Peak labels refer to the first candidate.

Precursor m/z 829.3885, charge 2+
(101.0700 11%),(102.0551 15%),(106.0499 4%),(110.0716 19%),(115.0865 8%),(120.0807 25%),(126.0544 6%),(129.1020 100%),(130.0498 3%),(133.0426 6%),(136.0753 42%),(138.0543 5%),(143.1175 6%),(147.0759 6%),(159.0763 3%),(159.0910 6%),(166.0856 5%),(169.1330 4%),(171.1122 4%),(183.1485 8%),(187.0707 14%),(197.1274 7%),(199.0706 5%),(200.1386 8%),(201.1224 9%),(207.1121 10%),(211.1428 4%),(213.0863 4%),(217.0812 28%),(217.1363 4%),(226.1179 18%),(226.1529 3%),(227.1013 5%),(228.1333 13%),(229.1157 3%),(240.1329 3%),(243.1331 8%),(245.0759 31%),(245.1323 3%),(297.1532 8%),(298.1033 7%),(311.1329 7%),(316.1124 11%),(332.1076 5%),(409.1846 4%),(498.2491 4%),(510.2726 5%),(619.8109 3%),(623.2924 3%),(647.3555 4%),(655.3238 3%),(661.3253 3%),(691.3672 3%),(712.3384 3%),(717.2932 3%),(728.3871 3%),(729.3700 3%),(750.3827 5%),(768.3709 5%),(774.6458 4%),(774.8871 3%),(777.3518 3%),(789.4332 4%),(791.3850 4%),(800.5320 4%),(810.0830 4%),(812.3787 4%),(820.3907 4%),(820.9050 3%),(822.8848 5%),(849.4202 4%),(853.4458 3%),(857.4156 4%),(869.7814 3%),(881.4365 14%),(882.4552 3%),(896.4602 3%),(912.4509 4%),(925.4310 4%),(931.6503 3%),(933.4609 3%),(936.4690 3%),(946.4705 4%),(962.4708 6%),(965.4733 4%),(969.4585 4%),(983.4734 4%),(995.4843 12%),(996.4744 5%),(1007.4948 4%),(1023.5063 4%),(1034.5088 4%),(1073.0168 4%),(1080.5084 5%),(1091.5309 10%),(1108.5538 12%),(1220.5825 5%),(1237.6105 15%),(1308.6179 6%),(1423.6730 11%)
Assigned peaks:
106.0499 → y1
510.2726 → b4
768.3709 → b7
881.4365 → b8
995.4843 → b9
498.2491 → b9^2+
1108.5538 → b10
1237.6105 → b11
1423.6730 → b13
712.3384 → b13^2+
217.0812 → y2-H2O
332.1076 → y3-H2O
1091.5309 → b10-NH3
1220.5825 → b11-NH3
207.1121 → a2
853.4458 → a8
820.3907 → parent-H2O^2+
298.1033 → internal-EAD-H2O
316.1124 → internal-EAD
102.0551 → imm E
120.0807 → imm F
136.0753 → imm Y
Top candidate: YAKFGSNINLEADES, probability 0.98
Calculated monoisotopic mass: 1656.7631 Da; Backbone bonds with an ion: 8 of 14; Neutral mass: 1656.762 Da

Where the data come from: Species sampled: Mus musculus. Experimental condition: extract: 80% acetonitrile supernatant, HLB solid phase extraction, reduced and alkylated peptides. The workflow contained no protease digestion step. The spectra were recorded on Q Exactive.